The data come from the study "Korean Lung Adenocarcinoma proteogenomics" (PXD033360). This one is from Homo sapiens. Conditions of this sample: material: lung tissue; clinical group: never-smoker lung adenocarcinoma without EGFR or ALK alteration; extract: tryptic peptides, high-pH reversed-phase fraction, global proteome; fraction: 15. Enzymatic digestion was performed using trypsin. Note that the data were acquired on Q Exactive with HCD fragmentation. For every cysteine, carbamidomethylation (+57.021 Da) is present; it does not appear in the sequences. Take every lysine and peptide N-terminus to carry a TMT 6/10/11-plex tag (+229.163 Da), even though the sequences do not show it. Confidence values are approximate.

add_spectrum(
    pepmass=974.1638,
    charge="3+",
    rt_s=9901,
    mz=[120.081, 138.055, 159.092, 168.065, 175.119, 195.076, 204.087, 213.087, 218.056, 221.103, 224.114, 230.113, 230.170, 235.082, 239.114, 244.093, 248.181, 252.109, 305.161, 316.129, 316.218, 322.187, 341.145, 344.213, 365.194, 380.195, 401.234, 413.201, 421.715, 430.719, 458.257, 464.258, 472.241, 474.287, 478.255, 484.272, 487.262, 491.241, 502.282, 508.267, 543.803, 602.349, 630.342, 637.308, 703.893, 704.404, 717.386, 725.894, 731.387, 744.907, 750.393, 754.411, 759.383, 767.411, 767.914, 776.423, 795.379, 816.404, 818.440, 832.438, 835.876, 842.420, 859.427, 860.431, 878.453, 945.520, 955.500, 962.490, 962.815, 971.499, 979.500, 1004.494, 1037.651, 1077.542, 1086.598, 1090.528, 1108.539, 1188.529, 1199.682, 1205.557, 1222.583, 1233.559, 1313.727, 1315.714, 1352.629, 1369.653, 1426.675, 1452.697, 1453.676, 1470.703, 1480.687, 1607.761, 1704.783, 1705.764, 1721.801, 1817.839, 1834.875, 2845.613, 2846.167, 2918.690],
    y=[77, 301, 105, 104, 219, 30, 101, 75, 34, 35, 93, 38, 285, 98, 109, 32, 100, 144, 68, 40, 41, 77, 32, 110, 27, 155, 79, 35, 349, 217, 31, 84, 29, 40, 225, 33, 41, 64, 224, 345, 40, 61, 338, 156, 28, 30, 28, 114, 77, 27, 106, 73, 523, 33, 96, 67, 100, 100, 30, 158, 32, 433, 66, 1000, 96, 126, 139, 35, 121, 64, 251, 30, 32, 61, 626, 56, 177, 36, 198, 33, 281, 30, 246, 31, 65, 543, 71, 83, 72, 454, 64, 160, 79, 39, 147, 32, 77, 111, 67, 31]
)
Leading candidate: NGTQETILLNHTFNETQIEWFR
Est. probability: 99%
Precursor error: -0.8 ppm | Cleavages seen: 20 of 21 | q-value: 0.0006 | From protein: Aconitate hydratase, mitochondrial (ACO2, Q99798) | Taxon: Homo sapiens | Observed mass: 2919.470 Da | Residues the ladder does not order: none
What each peak is:
  860.431 b(6)
  1086.598 b(8)
  1369.653 y(10)
  759.383 b(5)
  1470.703 y(11)
  842.420 b(6)-H2O
  508.267 y(3)
  630.342 b(4)
  230.170 cleaved tag
  1222.583 y(9)
  979.500 y(7)
  1313.727 b(10)
  502.282 b(3)
  175.119 y(1)
  1199.682 b(9)
  1108.539 y(8)
  1607.761 y(12)
  832.438 a(6)
  637.308 y(4)
  1721.801 y(13)
  252.109 int(NH)
  955.500 b(7)-H2O
  725.894 b(11) 2+
  344.213 b(1)
  239.114 int(HT)
  750.393 y(5)
  159.092 imm W
  795.379 y(12)-H2O 2+
  767.914 b(12)-NH3 2+
  878.453 y(6)
  224.114 int(NH-CO)
  1452.697 y(11)-H2O
  1704.783 y(13)-NH3
  401.234 b(2)
  120.081 imm F
  322.187 y(2)
  731.387 a(5)
  1834.875 y(14)
  1453.676 y(11)-NH3
  305.161 y(2)-NH3
  776.423 b(12) 2+
  1352.629 y(10)-NH3
  491.241 y(3)-NH3
  971.499 b(15) 2+
  602.349 a(4)
  1077.542 b(17)-NH3 2+
  1090.528 y(8)-H2O
  316.218 a(1)
  474.287 a(3)
  316.129 int(EW)
  230.113 int(TQ)
  221.103 int(HT-H2O)
  767.411 b(12)-H2O 2+
  1205.557 y(9)-NH3
  484.272 b(3)-H2O
  244.093 int(NE)
  472.241 int(QETI)
  717.386 b(11)-NH3 2+
  365.194 int(LNH)